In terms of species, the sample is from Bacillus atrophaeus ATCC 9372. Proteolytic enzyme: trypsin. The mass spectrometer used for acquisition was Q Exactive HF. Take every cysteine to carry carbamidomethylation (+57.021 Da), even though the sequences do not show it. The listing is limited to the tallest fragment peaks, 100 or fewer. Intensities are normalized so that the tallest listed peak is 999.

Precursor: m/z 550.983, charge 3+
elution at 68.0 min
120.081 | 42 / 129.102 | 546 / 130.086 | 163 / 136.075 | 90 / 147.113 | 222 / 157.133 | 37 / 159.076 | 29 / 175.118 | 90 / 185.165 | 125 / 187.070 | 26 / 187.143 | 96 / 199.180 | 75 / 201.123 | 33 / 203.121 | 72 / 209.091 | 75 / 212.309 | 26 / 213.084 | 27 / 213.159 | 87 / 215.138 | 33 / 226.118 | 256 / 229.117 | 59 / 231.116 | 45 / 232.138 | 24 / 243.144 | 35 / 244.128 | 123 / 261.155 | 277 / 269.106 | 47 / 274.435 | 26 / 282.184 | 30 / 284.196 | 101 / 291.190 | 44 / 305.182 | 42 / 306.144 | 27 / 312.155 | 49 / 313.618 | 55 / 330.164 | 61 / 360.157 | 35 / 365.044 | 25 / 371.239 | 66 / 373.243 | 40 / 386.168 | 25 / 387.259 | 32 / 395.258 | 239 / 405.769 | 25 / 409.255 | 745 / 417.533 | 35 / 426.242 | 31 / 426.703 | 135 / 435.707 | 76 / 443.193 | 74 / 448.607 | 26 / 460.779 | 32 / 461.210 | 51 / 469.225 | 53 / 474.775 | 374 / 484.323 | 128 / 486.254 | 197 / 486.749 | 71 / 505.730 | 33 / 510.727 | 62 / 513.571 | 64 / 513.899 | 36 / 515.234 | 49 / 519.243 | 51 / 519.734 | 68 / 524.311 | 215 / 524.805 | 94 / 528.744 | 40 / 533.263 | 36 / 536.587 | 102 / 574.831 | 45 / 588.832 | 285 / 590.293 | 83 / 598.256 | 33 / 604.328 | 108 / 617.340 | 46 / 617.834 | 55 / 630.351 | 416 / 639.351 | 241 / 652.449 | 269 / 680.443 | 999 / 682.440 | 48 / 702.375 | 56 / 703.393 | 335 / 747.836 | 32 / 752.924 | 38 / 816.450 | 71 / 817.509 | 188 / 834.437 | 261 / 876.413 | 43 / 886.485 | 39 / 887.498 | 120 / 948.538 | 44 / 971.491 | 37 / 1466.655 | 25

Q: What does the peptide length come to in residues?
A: Its length is 14 residues.

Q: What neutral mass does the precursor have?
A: It comes to 1649.927 Da, via (m/z − 1.00728) × 3.

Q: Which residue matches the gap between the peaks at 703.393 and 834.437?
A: It works out to 131.044, which fits methionine (M) (residue mass 131.040).

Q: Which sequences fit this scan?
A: TIRIPVHMVETINK (0.99)

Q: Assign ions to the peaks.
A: [(129.102, "y1-H2O"), (130.086, "y1-NH3"), (147.113, "y1"), (187.143, "a2"), (201.123, "int(VE-CO)"), (203.121, "int(MV-CO)"), (215.138, "b2"), (229.117, "int(VE)"), (231.116, "int(MV)"), (243.144, "y2-H2O"), (244.128, "y2-NH3"), (261.155, "y2"), (269.106, "int(HM)"), (282.184, "b5-H2O++"), (291.190, "b5++"), (312.155, "int(VET-H2O)"), (330.164, "int(VET)"), (360.157, "int(MVE)"), (371.239, "b3"), (409.255, "b7++"), (474.775, "b8++"), (484.323, "b4"), (486.254, "y8++"), (524.311, "b9++"), (588.832, "b10++"), (604.328, "y5"), (630.351, "b11-H2O++"), (639.351, "b11++"), (652.449, "a6"), (680.443, "b6"), (703.393, "y6"), (752.924, "b13++"), (817.509, "b7"), (834.437, "y7"), (948.538, "b8"), (971.491, "y8")]

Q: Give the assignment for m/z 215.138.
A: m/z 215.138 = b2; the first 2 residues (TI), charge 1+.

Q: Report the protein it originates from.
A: RNA polymerase sigma factor SigA (sigA, A0ABM5LZD1), residues 210 to 223.

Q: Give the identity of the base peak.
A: The ion observed at m/z 680.443 is b6. It represents the first 6 residues (TIRIPV), charge 1+.